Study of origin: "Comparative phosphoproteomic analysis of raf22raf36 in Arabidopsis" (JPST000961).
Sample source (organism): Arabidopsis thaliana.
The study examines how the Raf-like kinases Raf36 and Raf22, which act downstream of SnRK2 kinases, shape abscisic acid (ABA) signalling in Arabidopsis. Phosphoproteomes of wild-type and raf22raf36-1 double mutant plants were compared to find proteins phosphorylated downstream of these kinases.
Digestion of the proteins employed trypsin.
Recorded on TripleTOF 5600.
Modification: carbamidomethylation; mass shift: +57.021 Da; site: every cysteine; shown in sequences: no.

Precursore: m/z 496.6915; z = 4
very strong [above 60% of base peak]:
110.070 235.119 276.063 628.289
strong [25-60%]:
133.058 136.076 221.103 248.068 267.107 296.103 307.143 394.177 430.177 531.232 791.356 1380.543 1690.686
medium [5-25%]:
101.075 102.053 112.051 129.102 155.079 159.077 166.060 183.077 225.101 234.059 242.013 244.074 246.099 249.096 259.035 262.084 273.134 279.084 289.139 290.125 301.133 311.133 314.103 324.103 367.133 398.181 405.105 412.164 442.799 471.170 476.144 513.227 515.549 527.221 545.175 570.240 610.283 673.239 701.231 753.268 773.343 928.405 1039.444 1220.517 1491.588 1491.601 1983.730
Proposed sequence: DCEAQCYEHYPHSCK
Reliability: 99%
Molecular formula: C81H114N24O29S3; Error: +1.2 ppm; Share of listed intensity explained: 61%; Bonds covered: 11 of 14; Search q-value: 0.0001; Order not shown by the fragments: D1-C2, Y7-E8, C14-K15
Interpreted peaks:
mz,ion
102.053,immonium E
110.070,immonium H
129.102,y1-H2O
136.076,immonium Y
235.119,int. PH
248.068,a2
249.096,int. EH-H2O
267.107,int. EH
276.063,b2
307.143,y2
324.103,int. CY
394.177,y3
398.181,int. HYP
405.105,b3
476.144,b4
513.227,y4-H2O
527.221,y12+++
531.232,y4
570.240,y13+++
610.283,y5-H2O
628.289,y5
773.343,y6-H2O
791.356,y6
928.405,y7
1039.444,y8-H2O
1220.517,y9
1380.543,y10
1491.588,y11-NH3
1690.686,y13-H2O
1983.730,p